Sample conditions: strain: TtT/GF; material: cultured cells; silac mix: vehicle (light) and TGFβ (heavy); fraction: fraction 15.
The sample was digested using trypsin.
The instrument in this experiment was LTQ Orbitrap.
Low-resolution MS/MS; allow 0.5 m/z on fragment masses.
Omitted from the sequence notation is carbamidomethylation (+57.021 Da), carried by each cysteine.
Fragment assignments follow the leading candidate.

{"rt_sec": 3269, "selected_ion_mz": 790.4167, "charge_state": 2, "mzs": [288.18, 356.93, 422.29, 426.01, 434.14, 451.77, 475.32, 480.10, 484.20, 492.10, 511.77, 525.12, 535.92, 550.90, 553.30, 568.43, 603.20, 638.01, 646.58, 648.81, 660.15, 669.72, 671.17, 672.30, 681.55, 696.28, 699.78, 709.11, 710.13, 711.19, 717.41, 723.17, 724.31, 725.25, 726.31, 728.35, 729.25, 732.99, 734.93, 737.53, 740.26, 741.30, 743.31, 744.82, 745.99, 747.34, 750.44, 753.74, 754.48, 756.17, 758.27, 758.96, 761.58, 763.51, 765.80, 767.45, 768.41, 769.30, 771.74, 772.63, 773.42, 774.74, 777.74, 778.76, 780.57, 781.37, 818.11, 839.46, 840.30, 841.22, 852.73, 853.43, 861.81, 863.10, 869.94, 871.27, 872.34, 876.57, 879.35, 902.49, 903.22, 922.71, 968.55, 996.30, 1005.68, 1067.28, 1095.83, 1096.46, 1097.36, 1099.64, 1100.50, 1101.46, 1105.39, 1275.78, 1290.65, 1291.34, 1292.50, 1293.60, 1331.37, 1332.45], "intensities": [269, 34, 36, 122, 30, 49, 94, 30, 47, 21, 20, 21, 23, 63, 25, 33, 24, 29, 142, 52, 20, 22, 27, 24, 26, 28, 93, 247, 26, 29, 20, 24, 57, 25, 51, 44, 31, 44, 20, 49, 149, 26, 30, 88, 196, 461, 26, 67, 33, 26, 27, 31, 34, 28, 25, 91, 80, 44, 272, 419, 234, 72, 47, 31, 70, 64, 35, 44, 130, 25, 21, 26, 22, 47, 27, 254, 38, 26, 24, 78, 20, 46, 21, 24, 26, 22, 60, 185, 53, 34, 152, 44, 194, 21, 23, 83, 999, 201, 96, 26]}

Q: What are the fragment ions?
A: {"y3": 288.18, "y5": 484.20, "y7": 709.11, "y7 isotope": 710.13, "b8-NH3": 723.17, "b8": 740.26, "b8 isotope": 741.30, "b15++": 745.99, "y8": 840.30, "y8 isotope": 841.22, "b9": 871.27, "b9 isotope": 872.34, "b11": 1096.46, "b11 isotope": 1097.36, "y11": 1105.39, "b13": 1292.50, "b13 isotope": 1293.60, "y13": 1331.37, "y13 isotope": 1332.45}

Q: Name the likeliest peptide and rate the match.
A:
1. GGK(+6.02)PEPPAMPQPVPTA | confident, 99%

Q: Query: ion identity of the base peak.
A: The annotation at m/z 1292.50 is b13, which stands for the first 13 residues (GGKPEPPAMPQPV), charge 1+.